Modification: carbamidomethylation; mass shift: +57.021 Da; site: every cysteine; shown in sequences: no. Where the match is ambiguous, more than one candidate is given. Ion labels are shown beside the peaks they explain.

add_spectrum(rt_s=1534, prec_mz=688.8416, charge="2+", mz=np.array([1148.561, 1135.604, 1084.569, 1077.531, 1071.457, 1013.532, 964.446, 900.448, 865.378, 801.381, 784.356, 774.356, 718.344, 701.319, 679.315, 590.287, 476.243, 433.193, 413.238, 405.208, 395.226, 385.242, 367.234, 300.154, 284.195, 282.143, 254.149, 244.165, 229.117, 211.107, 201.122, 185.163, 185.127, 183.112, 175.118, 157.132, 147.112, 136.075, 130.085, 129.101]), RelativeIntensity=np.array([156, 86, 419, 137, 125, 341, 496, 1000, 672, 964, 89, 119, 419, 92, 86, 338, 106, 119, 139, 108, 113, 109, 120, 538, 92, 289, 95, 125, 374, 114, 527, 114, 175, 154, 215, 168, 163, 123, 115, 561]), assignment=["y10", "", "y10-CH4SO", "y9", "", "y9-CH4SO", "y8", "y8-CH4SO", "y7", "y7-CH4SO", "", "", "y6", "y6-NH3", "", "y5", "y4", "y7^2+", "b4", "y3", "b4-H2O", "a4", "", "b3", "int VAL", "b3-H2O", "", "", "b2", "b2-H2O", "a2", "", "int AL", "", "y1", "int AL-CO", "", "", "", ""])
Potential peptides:
1) EVALVM(+15.99)QNATER | firm
Molecular formula: C56H97N17O21S; Monoisotopic mass: 1375.6766 Da; Precursor error: -5.7 ppm; Backbone bonds with an ion: 9 of 11; Precursor neutral mass: 1375.669 Da; Order not shown by the fragments: E1-V2, T10-E11

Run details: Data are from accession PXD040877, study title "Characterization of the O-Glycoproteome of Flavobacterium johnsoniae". Taxon: Flavobacterium johnsoniae UW101. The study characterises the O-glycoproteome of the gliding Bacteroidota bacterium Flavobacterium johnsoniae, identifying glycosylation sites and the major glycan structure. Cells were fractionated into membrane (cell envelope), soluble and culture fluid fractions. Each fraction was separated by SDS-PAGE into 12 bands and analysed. Recorded for this sample: strain: UW101; material: soluble fraction; extract: SDS-PAGE gel bands, trypsin digest. Cleavage enzyme: trypsin. The instrument was Orbitrap Fusion Lumos.